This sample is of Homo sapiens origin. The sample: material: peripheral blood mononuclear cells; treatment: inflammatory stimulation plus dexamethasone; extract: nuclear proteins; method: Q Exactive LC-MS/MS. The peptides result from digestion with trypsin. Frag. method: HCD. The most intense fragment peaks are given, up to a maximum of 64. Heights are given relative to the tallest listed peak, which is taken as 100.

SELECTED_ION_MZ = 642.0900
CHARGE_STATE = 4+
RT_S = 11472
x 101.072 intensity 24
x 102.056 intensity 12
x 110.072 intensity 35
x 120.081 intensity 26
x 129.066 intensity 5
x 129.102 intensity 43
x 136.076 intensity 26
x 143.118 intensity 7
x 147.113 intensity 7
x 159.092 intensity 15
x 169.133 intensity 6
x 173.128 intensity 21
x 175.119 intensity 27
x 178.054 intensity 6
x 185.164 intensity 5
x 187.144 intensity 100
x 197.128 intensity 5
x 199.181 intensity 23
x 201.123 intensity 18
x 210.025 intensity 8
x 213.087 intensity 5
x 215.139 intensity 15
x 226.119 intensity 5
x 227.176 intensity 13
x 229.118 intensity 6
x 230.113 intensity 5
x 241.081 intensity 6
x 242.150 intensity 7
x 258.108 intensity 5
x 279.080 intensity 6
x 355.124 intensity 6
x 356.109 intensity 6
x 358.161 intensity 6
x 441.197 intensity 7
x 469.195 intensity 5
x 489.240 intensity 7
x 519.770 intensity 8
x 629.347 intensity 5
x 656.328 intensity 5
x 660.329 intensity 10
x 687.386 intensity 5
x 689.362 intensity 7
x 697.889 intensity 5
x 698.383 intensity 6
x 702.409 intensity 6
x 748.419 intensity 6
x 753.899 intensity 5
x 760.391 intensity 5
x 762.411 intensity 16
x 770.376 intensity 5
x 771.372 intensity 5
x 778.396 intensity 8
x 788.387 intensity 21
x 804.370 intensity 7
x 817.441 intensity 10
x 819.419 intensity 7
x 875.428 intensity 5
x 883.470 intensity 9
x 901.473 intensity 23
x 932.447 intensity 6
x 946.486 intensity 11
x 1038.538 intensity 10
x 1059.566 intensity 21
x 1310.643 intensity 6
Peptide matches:
1) TLQEDLVKDVLSNAHIQNELER isolated at M+1 0.90
PTMs: none
Bond coverage: 10 of 21
Source protein: DNA-directed RNA polymerase II subunit RPB1 (POLR2A, P24928)
Taxon: Homo sapiens
Measured neutral mass: 2564.331 Da (M+1 peak)
Assigned peaks: [(187.144, "a2"), (110.072, "H immonium"), (175.119, "y1"), (101.072, "Q immonium"), (901.473, "y7"), (788.387, "y6"), (215.139, "b2"), (102.056, "E immonium"), (660.329, "y5"), (1038.538, "y8"), (883.470, "y15++"), (519.770, "y8++"), (819.419, "y14++"), (1310.643, "y11"), (358.161, "internal EDL"), (698.383, "y18+++"), (771.372, "y6-NH3"), (197.128, "b2-H2O"), (770.376, "y6-H2O")]